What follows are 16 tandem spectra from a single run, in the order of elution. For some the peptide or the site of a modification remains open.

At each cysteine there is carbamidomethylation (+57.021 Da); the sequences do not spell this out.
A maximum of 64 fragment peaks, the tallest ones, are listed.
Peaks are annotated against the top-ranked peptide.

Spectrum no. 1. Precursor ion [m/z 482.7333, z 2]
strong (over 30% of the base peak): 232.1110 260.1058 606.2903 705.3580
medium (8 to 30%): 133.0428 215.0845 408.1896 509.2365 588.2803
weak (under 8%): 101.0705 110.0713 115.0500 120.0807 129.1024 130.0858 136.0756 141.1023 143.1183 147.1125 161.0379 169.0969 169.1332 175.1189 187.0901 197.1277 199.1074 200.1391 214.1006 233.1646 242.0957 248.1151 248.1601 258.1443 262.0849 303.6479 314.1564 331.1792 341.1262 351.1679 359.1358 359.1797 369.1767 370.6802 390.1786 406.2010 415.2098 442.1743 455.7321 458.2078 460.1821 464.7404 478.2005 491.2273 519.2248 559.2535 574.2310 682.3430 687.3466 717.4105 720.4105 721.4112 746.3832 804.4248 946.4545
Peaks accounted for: y1 = 147.1125; y2 = 248.1601; y3 = 408.1896; y4 = 509.2365; y5 = 606.2903; y5++ = 303.6479; y6 = 705.3580; y7 = 804.4248; b2 = 260.1058; y1-H2O = 129.1024; y1-NH3 = 130.0858; y3-H2O = 390.1786; y4-H2O = 491.2273; y5-H2O = 588.2803; y6-H2O = 687.3466; b2-H2O = 242.0957; a1 = 133.0428; a2 = 232.1110; a3 = 331.1792; int. VP-CO = 169.1332; int. VP = 197.1277; int. PT = 199.1074; int. TC = 262.0849; int. PTC-H2O = 341.1262; int. PTC = 359.1358; int. VPTC = 458.2078; int. PTCT = 460.1821
Peptide candidates: {"CVVPTCTK": "confident"}
Mods: only the fixed ones; Formula: C39H69N11O13S2; Calculated monoisotopic mass: 963.4518 Da; Error: +0.3 ppm; Bond coverage: 7 of 7

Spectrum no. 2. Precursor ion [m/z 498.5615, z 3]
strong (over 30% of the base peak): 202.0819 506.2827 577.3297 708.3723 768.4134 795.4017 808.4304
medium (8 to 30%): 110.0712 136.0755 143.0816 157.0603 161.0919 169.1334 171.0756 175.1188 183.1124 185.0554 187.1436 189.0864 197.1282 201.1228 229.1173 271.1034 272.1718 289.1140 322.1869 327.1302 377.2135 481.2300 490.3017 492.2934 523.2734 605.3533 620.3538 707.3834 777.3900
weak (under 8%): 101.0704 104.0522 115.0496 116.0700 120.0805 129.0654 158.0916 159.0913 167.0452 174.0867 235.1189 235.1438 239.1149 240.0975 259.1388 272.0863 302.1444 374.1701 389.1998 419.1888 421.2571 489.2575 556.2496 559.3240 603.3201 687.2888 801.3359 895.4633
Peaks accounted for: y1 = 175.1188; y3 = 419.1888; y4 = 556.2496; y5 = 687.2888; y6 = 801.3359; y1-NH3 = 158.0916; b2-H2O = 239.1149; b2-NH3 = 240.0975; b4-H2O = 489.2575; a1 = 101.0704; imm(M) = 104.0522; imm(H) = 110.0712; imm(W) = 159.0913
Peptide candidates: {"QQLHWNMHEDR": "fairly confident"}
Mods: none; Formula: C63H92N22O19S; Calculated monoisotopic mass: 1492.6630 Da; Error: -0.2 ppm; Bond coverage: 5 of 10

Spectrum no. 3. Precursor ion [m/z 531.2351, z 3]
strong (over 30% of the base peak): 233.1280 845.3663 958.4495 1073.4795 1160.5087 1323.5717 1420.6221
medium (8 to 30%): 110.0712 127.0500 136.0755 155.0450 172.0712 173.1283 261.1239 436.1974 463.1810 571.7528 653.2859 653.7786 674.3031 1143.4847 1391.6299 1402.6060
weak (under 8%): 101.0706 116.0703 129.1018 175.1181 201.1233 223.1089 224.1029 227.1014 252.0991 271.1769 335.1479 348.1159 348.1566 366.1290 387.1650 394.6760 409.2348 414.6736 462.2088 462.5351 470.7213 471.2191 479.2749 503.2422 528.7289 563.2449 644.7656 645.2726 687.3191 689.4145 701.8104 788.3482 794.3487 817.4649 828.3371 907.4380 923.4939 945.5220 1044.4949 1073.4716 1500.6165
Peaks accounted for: y1 = 175.1181; y2 = 335.1479; y3 = 436.1974; y5 = 674.3031; y6 = 788.3482; y6++ = 394.6760; y7 = 845.3663; y8 = 958.4495; y9 = 1073.4795; y10 = 1160.5087; y11 = 1323.5717; y12 = 1420.6221; b2 = 172.0712; y7-NH3 = 828.3371; y7-NH3++ = 414.6736; y8-H2O++ = 470.7213; y8-NH3++ = 471.2191; y9-NH3++ = 528.7289; y10-NH3 = 1143.4847; y10-H2O++ = 571.7528; y11-H2O++ = 653.2859; y11-NH3++ = 653.7786; y12-H2O = 1402.6060; y12-H2O++ = 701.8104; b2-NH3 = 155.0450; b3-NH3 = 252.0991; int. PY-CO = 233.1280; int. PY = 261.1239; int. YSD-H2O = 348.1159; int. PYS = 348.1566; int. YSD = 366.1290; int. PYSD = 463.1810; imm(H) = 110.0712; imm(Y) = 136.0755
Peptide candidates: {"GNPYSDLGNHTTCR": "confident"}
Mods: only the fixed ones; Formula: C64H98N22O24S; Calculated monoisotopic mass: 1590.6845 Da; Error: -0.6 ppm; Bond coverage: 11 of 13

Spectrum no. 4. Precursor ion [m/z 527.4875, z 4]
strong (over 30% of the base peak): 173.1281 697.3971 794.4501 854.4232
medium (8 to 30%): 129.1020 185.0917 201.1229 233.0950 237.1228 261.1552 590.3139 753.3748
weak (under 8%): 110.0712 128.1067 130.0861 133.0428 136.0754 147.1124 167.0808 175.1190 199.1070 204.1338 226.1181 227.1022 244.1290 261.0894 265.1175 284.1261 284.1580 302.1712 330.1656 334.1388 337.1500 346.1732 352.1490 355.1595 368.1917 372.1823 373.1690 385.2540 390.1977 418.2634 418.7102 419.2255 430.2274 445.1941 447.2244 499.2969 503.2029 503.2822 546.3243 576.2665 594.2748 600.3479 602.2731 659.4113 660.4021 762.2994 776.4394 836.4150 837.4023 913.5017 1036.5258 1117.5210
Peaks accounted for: y1 = 147.1124; y2 = 204.1338; y4 = 430.2274; y10 = 1117.5210; b4 = 503.2029; b5 = 602.2731; b6 = 762.2994; y1-H2O = 129.1020; y1-NH3 = 130.0861; imm(H) = 110.0712; imm(C(cam)) = 133.0428; imm(Y) = 136.0754
Peptide candidates: {"AYHMVCLDPDM(+15.99)EKAPEGK": "fairly confident"}
Mods: oxidation on M11; Formula: C89H139N23O30S3; Calculated monoisotopic mass: 2105.9220 Da; Error: -0.5 ppm; Bond coverage: 7 of 17

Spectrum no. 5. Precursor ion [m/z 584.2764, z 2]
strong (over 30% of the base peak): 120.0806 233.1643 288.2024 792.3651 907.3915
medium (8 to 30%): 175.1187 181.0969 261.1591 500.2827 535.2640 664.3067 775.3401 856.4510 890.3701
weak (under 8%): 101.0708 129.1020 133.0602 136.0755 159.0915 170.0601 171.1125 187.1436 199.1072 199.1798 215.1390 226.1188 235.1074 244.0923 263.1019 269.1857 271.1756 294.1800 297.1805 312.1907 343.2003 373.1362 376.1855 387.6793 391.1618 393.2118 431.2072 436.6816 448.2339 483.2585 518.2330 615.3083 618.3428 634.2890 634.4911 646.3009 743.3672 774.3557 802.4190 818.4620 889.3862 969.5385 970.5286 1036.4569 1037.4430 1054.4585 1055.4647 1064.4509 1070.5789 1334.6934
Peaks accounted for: y1 = 175.1187; y2 = 288.2024; y3 = 448.2339; y4 = 535.2640; y5 = 664.3067; y6 = 792.3651; y7 = 907.3915; y8 = 1054.4585; b2 = 261.1591; b3 = 376.1855; y2-NH3 = 271.1756; y3-NH3 = 431.2072; y4-NH3 = 518.2330; y5-H2O = 646.3009; y6-H2O = 774.3557; y6-NH3 = 775.3401; y6-H2O++ = 387.6793; y7-H2O = 889.3862; y7-NH3 = 890.3701; y8-H2O = 1036.4569; a2 = 233.1643; int. FD-CO = 235.1074; int. DQ = 244.0923; int. FD = 263.1019; int. DQE = 373.1362; int. FDQ = 391.1618; imm(Q) = 101.0708; imm(F) = 120.0806
Peptide candidates: {"LFDQESCIR": "confident"}
Mods: only the fixed ones; Formula: C49H78N14O17S; Calculated monoisotopic mass: 1166.5390 Da; Error: -0.7 ppm; Bond coverage: 8 of 8

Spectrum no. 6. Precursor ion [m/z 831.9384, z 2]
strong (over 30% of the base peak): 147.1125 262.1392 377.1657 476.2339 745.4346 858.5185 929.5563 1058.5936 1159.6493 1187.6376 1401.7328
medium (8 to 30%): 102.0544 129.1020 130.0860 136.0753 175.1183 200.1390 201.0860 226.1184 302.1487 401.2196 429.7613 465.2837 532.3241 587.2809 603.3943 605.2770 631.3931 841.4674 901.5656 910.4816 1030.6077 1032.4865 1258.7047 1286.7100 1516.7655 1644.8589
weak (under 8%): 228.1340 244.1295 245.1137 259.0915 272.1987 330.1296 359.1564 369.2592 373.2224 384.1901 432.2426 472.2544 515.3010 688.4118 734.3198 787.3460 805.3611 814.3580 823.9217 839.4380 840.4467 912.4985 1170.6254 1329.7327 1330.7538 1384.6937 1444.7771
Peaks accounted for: y1 = 147.1125; y2 = 262.1392; y3 = 377.1657; y4 = 476.2339; y5 = 605.2770; y6 = 734.3198; y7 = 805.3611; y10 = 1032.4865; b3 = 369.2592; b4 = 532.3241; b5 = 631.3931; b6 = 688.4118; b7 = 745.4346; b7++ = 373.2224; b8 = 858.5185; b8++ = 429.7613; b9 = 929.5563; b9++ = 465.2837; b10 = 1058.5936; b11 = 1187.6376; b12 = 1286.7100; b13 = 1401.7328; b14 = 1516.7655; y1-H2O = 129.1020; y1-NH3 = 130.0860; y2-H2O = 244.1295; y2-NH3 = 245.1137; y3-H2O = 359.1564; y7-H2O = 787.3460; b4-NH3 = 515.3010; b11-NH3 = 1170.6254; b13-NH3 = 1384.6937; a5 = 603.3943; a9 = 901.5656; a10 = 1030.6077; a11 = 1159.6493; int. AE = 201.0860; int. GGL = 228.1340; int. EE = 259.0915; int. AEE = 330.1296; imm(E) = 102.0544; imm(Y) = 136.0753
Peptide candidates: {"RVLYVGGLAEEVDDK": "confident"}
Mods: none; Formula: C73H119N19O25; Calculated monoisotopic mass: 1661.8625 Da; Error: -0.1 ppm; Bond coverage: 12 of 14

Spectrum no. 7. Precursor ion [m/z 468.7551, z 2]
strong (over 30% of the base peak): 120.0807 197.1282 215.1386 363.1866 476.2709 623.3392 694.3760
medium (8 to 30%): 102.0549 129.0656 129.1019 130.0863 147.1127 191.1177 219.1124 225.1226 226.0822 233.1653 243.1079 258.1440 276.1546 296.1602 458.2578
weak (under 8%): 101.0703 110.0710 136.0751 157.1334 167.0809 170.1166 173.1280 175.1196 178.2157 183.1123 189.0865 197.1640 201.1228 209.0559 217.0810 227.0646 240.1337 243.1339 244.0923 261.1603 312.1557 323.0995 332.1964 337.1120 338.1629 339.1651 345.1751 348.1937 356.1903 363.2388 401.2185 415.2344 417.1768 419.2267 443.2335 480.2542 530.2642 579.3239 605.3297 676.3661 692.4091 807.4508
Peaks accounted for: y1 = 147.1127; y2 = 276.1546; y3 = 363.1866; y4 = 476.2709; y5 = 623.3392; y6 = 694.3760; b2 = 243.1339; y1-H2O = 129.1019; y1-NH3 = 130.0863; y2-H2O = 258.1440; y3-H2O = 345.1751; y4-H2O = 458.2578; y5-H2O = 605.3297; y6-H2O = 676.3661; b2-H2O = 225.1226; b3-H2O = 296.1602; a1 = 102.0549; a2 = 215.1386; int. LS-CO = 173.1280; int. LS-H2O = 183.1123; int. SE-CO = 189.0865; int. AF-CO = 191.1177; int. LS = 201.1228; int. SE = 217.0810; int. AF = 219.1124; int. FL-CO = 233.1653; int. FL = 261.1603; int. IAF = 332.1964; int. FLS = 348.1937; int. AFLS = 419.2267; imm(F) = 120.0807
Peptide candidates: {"EIAFLSEK": "confident"}
Mods: none; Formula: C43H69N9O14; Calculated monoisotopic mass: 935.4964 Da; Error: -0.8 ppm; Bond coverage: 6 of 7

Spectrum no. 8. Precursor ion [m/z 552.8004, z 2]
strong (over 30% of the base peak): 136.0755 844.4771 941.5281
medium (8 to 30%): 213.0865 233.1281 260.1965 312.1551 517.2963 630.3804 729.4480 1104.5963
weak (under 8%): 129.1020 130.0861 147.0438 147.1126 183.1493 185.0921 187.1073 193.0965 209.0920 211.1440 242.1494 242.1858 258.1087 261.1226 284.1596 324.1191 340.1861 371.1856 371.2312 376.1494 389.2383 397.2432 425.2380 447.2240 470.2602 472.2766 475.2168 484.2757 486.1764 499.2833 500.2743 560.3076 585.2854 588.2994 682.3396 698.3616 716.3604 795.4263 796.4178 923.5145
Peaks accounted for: y1 = 147.1126; y2 = 260.1965; y3 = 389.2383; y4 = 517.2963; y5 = 630.3804; y6 = 729.4480; y7 = 844.4771; y8 = 941.5281; b2 = 261.1226; b3 = 376.1494; b4 = 475.2168; b5 = 588.2994; b6 = 716.3604; y1-H2O = 129.1020; y1-NH3 = 130.0861; y2-H2O = 242.1858; y3-H2O = 371.2312; y4-H2O = 499.2833; y4-NH3 = 500.2743; y8-H2O = 923.5145; a2 = 233.1281; a4 = 447.2240; a5 = 560.3076; parent = 1104.5963; int. PD-CO = 185.0921; int. PD = 213.0865; int. IQ = 242.1494; int. QE = 258.1087; int. PDV = 312.1551; int. PDVI = 425.2380; int. VIQE = 470.2602; int. IQEL = 484.2757; int. PDVIQE = 682.3396; imm(Y) = 136.0755
Peptide candidates: {"YPDVIQELK": "confident"}
Mods: none; Formula: C51H81N11O16; Calculated monoisotopic mass: 1103.5863 Da; Error: -0.0 ppm; Bond coverage: 8 of 8

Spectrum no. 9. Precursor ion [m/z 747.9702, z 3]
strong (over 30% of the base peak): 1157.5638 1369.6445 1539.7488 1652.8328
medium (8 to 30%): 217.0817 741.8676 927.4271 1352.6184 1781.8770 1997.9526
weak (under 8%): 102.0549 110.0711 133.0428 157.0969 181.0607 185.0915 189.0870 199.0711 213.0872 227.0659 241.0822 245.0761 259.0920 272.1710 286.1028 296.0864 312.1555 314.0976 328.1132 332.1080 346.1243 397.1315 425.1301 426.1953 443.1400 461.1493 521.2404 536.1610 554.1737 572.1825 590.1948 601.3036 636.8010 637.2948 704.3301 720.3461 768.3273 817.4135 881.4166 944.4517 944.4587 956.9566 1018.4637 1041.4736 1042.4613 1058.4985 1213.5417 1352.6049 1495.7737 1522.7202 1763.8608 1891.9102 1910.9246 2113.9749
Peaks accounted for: y5 = 637.2948; y6 = 768.3273; y7 = 881.4166; y8 = 1018.4637; b2 = 185.0915; y6-CH4SO = 704.3301; y7-CH4SO = 817.4135; a2 = 157.0969; imm(E) = 102.0549; imm(H) = 110.0711; imm(C(cam)) = 133.0428
Peptide candidates: {"SPCGDCEGFDVHIMDDM(+15.99)IK": "leaning", "SPCGDCEGFDVHIM(+15.99)DDMIK": "doubtful"}
Too few site-determining ions to place the modification firmly.

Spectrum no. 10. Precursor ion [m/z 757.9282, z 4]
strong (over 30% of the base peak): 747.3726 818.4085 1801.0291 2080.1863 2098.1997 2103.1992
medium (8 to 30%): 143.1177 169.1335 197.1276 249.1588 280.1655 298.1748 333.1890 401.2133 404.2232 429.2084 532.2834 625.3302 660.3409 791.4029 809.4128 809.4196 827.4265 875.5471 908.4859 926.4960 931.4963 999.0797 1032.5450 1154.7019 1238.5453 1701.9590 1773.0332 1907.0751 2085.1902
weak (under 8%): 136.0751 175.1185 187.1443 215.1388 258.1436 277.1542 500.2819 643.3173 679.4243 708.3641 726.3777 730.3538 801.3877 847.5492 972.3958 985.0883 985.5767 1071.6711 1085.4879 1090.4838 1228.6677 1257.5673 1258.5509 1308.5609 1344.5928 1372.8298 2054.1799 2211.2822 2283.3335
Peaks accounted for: y1 = 175.1185; y7 = 747.3726; y8 = 818.4085; y9 = 931.4963; y10 = 1032.5450; y12 = 1228.6677; b17 = 1701.9590; b18 = 1801.0291; b20++ = 999.0797; b21 = 2098.1997; b22 = 2211.2822; y7-NH3 = 730.3538; y8-NH3 = 801.3877; b21-H2O = 2080.1863; a18 = 1773.0332; int. PVT-H2O = 280.1655; int. PVT = 298.1748
Peptide candidates: {"KGDGVPVTTVPVPNRLAVPVTLAGQQASTR": "tentative"}

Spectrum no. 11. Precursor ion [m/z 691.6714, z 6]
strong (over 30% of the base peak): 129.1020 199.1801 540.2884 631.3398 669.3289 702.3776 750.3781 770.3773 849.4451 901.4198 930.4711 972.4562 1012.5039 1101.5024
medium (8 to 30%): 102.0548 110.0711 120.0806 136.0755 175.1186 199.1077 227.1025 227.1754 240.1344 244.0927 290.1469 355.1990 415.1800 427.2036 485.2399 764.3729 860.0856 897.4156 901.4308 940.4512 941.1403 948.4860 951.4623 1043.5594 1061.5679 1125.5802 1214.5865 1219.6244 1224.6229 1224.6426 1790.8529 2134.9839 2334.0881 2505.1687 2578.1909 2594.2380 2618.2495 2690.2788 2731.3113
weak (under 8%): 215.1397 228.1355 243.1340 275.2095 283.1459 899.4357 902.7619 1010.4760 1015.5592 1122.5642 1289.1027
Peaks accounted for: y1 = 175.1186; y2 = 290.1469; y3 = 427.2036; y4 = 540.2884; y5 = 669.3289; y6 = 770.3773; y7 = 901.4198; y8 = 972.4562; y9 = 1101.5024; y10 = 1214.5865; y16++ = 940.4512; b2 = 227.1754; a2 = 199.1801; int. EKP = 355.1990; int. PTTD = 415.1800; imm(E) = 102.0548; imm(H) = 110.0711
Peptide candidates: {"ILNEKPTTDEPEKAVEDINEHITDAQLEAMTELHDR": "fairly confident"}
Mods: none; Formula: C175H282N48O66S; Calculated monoisotopic mass: 4143.9906 Da; Error: -1.4 ppm; Bond coverage: 12 of 35

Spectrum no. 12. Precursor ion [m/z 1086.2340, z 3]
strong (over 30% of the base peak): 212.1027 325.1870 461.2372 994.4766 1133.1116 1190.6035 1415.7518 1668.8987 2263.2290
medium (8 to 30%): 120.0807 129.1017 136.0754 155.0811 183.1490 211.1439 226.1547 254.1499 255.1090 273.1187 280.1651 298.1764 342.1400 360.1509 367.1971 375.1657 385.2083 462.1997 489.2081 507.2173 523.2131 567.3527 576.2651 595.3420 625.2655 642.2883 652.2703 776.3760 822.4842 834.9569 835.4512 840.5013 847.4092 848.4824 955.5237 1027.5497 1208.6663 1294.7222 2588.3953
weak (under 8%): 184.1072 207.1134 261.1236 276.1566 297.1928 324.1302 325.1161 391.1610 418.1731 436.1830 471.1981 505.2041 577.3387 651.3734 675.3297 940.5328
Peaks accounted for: y2 = 276.1566; y4 = 461.2372; y5 = 576.2651; y6 = 675.3297; y7 = 776.3760; y8 = 847.4092; y11 = 1190.6035; y13 = 1415.7518; y16 = 1668.8987; y16++ = 834.9569; b5 = 436.1830; b6 = 507.2173; b10 = 994.4766; b23 = 2263.2290; y1-H2O = 129.1017; b5-H2O = 418.1731; b6-H2O = 489.2081; b7-H2O = 652.2703; a2 = 207.1134; int. PG = 155.0811; int. IP-CO = 183.1490; int. PN-CO = 184.1072; int. IP = 211.1439; int. PN = 212.1027; int. PK = 226.1547; int. PGV = 254.1499; int. YP = 261.1236; int. SGGA = 273.1187; int. PLS-H2O = 280.1651; int. PLS = 298.1764; int. PNI = 325.1870; int. YPN = 375.1657; int. PLSS = 385.2083; int. PLSSPL = 595.3420; imm(F) = 120.0807; imm(Y) = 136.0754; y16++ 13C = 835.4512
Peptide candidates: {"FSSGGAYPNIPLSSPLPGVPKPVFATVDGQEK": "fairly confident"}
Mods: none; Formula: C150H230N36O45; Calculated monoisotopic mass: 3255.6816 Da; Error: -0.4 ppm; Bond coverage: 13 of 31

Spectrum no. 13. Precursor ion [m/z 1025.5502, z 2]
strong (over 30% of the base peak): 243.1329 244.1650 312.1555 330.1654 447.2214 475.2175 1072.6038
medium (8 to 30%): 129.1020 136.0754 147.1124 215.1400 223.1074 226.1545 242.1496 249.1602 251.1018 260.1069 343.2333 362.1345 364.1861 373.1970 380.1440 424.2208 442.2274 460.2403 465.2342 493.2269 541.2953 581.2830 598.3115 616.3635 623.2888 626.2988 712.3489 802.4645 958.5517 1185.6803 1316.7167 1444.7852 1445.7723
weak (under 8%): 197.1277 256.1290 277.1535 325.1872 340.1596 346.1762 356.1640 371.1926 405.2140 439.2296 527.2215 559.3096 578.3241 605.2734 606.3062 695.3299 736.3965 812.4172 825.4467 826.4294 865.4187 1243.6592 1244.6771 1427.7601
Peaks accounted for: y1 = 147.1124; y2 = 244.1650; y3 = 343.2333; y6 = 616.3635; y8 = 802.4645; y10 = 958.5517; y11 = 1072.6038; y12 = 1185.6803; y13 = 1316.7167; y14 = 1444.7852; b2 = 243.1329; b3 = 330.1654; b4 = 493.2269; b5 = 606.3062; b7 = 865.4187; y1-H2O = 129.1020; y2-H2O = 226.1545; y14-NH3 = 1427.7601; b3-H2O = 312.1555; b4-H2O = 475.2175; a2 = 215.1400; a4 = 465.2342; int. VP = 197.1277; int. SY-CO = 223.1074; int. IQ = 242.1496; int. YI-CO = 249.1602; int. SY = 251.1018; int. QM = 260.1069; int. YI = 277.1535; int. SYI-H2O = 346.1762; int. ESY-H2O = 362.1345; int. SYI = 364.1861; int. ESY = 380.1440; int. YIQ = 405.2140; imm(Y) = 136.0754
Peptide candidates: {"LESYIQMLNGVSVTTAVPK": "confident"}
Mods: none; Formula: C91H152N22O29S; Calculated monoisotopic mass: 2049.0816 Da; Error: +2.1 ppm; Bond coverage: 13 of 18

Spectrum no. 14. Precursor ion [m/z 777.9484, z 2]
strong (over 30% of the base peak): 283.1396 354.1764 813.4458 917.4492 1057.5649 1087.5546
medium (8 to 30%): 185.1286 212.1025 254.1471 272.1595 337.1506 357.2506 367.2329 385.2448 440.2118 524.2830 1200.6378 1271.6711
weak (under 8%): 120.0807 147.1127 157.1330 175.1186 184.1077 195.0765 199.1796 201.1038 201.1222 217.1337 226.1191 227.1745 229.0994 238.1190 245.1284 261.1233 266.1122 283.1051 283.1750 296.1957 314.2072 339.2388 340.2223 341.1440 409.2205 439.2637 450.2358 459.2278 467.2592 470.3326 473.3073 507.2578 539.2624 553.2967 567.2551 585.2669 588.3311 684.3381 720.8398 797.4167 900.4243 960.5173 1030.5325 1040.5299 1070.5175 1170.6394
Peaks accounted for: y1 = 147.1127; y4 = 473.3073; y5 = 588.3311; y7 = 813.4458; y8 = 960.5173; y9 = 1057.5649; y10 = 1170.6394; b2 = 185.1286; b3 = 272.1595; b4 = 385.2448; y9-NH3 = 1040.5299; b3-H2O = 254.1471; b4-H2O = 367.2329; a2 = 157.1330; a4 = 357.2506; int. SLL-H2O = 296.1957; int. SLL = 314.2072; int. PQD = 341.1440; int. PQDV = 440.2118; int. PQDVI = 553.2967; int. PFPQD = 585.2669; int. PFPQDV = 684.3381; imm(F) = 120.0807
Peptide candidates: {"LASLLPFPQDVINK": "confident"}
Mods: none; Formula: C73H119N17O20; Calculated monoisotopic mass: 1553.8817 Da; Error: +0.3 ppm; Bond coverage: 9 of 13

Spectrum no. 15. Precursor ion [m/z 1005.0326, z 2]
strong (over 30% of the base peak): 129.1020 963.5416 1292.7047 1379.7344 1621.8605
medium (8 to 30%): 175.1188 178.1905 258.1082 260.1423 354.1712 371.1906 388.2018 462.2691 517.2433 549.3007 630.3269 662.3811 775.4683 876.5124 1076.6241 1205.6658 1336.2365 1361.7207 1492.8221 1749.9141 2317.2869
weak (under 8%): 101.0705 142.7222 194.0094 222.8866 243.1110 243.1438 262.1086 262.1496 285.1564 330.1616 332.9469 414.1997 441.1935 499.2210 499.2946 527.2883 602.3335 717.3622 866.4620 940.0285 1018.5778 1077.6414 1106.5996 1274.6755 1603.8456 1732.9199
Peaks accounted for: y1 = 175.1188; y2 = 262.1496; y4 = 462.2691; y5 = 549.3007; y6 = 662.3811; y7 = 775.4683; y8 = 876.5124; y9 = 963.5416; y10 = 1076.6241; y11 = 1205.6658; y12 = 1292.7047; y13 = 1379.7344; y14 = 1492.8221; y15 = 1621.8605; y16 = 1749.9141; b2 = 260.1423; b3 = 388.2018; b4 = 517.2433; b5 = 630.3269; b6 = 717.3622; y12-H2O = 1274.6755; y13-H2O = 1361.7207; y15-H2O = 1603.8456; y16-NH3 = 1732.9199; y16-H2O++ = 866.4620; a5 = 602.3335; int. QE = 258.1082; int. QEL = 371.1906; imm(Q) = 101.0705
Peptide candidates: {"MKQELSSELSTLLSSLSR": "confident"}
Mods: none; Formula: C84H149N23O31S; Calculated monoisotopic mass: 2008.0511 Da; Error: -0.2 ppm; Bond coverage: 15 of 17

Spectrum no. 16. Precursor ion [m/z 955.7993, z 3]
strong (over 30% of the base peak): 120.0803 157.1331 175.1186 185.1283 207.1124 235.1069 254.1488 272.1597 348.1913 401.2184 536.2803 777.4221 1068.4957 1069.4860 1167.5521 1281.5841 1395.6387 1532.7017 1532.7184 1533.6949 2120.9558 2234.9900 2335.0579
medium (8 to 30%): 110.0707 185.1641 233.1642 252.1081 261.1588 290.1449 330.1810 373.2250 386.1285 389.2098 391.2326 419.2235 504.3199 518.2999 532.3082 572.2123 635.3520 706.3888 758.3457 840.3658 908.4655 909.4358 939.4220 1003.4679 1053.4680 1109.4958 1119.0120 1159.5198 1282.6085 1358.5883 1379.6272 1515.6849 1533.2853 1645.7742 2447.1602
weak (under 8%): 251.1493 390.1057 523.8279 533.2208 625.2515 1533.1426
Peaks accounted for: y1 = 175.1186; y2 = 290.1449; y3 = 389.2098; y4 = 536.2803; y5 = 635.3520; y6 = 706.3888; y7 = 777.4221; y8 = 908.4655; y9 = 1068.4957; y10 = 1167.5521; y11 = 1281.5841; y12 = 1395.6387; y13 = 1532.7017; y14 = 1645.7742; y17++ = 1003.4679; y18 = 2120.9558; y19 = 2234.9900; y21 = 2447.1602; b2 = 185.1283; b3 = 272.1597; b4 = 419.2235; b5 = 532.3082; y13-NH3 = 1515.6849; y13-NH3++ = 758.3457; y19-NH3++ = 1109.4958; b3-H2O = 254.1488; b4-H2O = 401.2184; a2 = 157.1331; a4 = 391.2326; int. SF-CO = 207.1124; int. FL-CO = 233.1642; int. SF = 235.1069; int. IH = 251.1493; int. HN = 252.1081; int. FL = 261.1588; int. LSF-H2O = 330.1810; int. LSF = 348.1913; int. NDC = 390.1057; imm(H) = 110.0707; imm(F) = 120.0803
Peptide candidates: {"ALSFLVNDCSLIHNNVCMAAVFVDR": "confident"}
Mods: only the fixed ones; Formula: C124H197N35O37S3; Calculated monoisotopic mass: 2864.3772 Da; Error: -0.4 ppm; Bond coverage: 21 of 24

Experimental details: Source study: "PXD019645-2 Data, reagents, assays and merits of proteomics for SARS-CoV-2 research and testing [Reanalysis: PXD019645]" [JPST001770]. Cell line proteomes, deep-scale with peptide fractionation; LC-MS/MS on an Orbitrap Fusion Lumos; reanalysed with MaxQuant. Digestion was done with trypsin. The mass spectrometer used for acquisition was Orbitrap Fusion Lumos.